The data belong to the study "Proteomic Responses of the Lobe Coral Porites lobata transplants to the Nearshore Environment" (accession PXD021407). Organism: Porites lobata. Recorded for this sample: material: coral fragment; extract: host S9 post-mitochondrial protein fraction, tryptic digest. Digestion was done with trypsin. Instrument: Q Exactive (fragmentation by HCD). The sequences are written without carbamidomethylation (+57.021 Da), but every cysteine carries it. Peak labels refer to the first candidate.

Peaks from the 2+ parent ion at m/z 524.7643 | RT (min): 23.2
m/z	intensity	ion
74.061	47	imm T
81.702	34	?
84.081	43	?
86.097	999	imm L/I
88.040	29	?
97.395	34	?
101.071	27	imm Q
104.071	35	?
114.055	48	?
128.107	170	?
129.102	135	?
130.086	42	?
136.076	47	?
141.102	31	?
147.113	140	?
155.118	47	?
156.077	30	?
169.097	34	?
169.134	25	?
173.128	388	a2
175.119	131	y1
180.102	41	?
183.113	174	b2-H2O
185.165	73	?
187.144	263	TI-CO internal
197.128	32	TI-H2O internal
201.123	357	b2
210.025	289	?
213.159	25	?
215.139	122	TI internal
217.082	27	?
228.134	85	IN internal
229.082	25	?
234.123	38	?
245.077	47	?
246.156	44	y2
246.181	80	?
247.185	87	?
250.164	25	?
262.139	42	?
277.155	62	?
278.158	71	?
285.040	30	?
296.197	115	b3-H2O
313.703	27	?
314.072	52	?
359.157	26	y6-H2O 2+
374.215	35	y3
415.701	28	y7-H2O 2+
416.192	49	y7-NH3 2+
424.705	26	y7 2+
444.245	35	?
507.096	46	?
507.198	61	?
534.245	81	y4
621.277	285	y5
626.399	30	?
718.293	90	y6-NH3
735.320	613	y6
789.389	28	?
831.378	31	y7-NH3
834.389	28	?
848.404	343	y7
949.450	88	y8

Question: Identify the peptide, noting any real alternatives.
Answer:
  VTINSCQAR: 99%

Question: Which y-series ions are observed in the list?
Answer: y1, y2, y3, y4, y5, y6, y7 and y8.